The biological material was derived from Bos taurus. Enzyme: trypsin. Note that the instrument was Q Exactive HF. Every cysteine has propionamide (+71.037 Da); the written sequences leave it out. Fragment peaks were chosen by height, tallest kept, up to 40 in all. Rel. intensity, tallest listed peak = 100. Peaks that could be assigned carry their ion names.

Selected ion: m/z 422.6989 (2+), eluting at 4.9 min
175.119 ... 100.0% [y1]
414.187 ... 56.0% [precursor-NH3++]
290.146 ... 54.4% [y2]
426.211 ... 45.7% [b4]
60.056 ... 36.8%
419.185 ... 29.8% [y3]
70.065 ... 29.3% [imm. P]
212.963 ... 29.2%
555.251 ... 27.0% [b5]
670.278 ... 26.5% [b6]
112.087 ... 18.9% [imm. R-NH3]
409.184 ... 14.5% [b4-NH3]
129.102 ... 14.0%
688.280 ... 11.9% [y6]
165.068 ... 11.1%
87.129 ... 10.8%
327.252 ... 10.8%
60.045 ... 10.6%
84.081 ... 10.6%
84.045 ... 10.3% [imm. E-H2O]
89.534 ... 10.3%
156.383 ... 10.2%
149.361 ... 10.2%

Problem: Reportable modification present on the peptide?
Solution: No, none.

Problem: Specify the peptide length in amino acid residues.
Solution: Number of residues: 7.

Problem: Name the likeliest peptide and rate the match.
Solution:
  RGPDEDR (0.98)

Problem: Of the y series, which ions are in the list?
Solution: y1, y2, y3 and y6.

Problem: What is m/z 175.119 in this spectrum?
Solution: Peak at m/z 175.119, assigned y1: the last residue (R), charge 1+.